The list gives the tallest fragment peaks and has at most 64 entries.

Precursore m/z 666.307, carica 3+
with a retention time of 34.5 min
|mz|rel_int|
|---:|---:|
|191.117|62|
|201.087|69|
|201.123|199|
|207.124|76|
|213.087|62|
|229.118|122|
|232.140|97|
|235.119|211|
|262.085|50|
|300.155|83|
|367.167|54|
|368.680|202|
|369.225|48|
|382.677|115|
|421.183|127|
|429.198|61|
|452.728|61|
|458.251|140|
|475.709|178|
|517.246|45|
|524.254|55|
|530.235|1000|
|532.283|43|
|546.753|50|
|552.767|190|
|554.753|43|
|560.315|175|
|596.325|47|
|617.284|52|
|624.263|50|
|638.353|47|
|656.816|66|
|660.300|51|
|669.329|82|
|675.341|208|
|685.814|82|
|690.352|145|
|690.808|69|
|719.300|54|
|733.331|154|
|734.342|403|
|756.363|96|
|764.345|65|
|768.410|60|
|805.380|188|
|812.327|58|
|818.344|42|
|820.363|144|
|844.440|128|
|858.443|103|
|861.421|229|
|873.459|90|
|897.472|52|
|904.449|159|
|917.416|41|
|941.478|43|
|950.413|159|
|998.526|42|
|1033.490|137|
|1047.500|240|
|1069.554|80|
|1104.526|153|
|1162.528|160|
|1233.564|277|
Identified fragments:
* 560.315 = y4
* 675.341 = y5
* 861.421 = y6
* 1047.500 = y7
* 524.254 = y7 2+
* 1162.528 = y8
* 1233.564 = y9
* 617.284 = y9 2+
* 685.814 = y10 2+
* 734.342 = y11 2+
* 530.235 = b4
* 764.345 = b6
* 382.677 = b6 2+
* 950.413 = b8
* 475.709 = b8 2+
* 719.300 = b11 2+
* 660.300 = precursor-H2O 3+
* 207.124 = internal-PH-CO
* 213.087 = internal-DP
* 235.119 = internal-PH
* 421.183 = internal-DPHA
First choice: (pyro)-QFRDPHADWWDKQER
Probability correct: 0.99
Modified residues: cyclisation to pyroglutamate on the N-terminus | Formula: C90H121N27O26 | Theoretical neutral mass: 1995.8976 Da | Matched intensity: 51% | Bond coverage: 8 of 14 | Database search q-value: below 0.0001 | Source protein: NADH dehydrogenase (Ubiquinone)-like protein (CTHT_0000410, G0RXU4) | Position in protein: 76-90 | Species: Chaetomium thermophilum

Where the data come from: In terms of species, the sample is from Thermochaetoides thermophila. Mitochondrial complex I was purified from the thermophilic fungus Chaetomium thermophilum for a cryo-EM structure study. A single proteomic run checks the protein composition of the purified complex. Recorded for this sample: material: purified mitochondrial complex I. Protease used: trypsin. Spectra were recorded on Orbitrap Fusion Lumos using HCD fragmentation.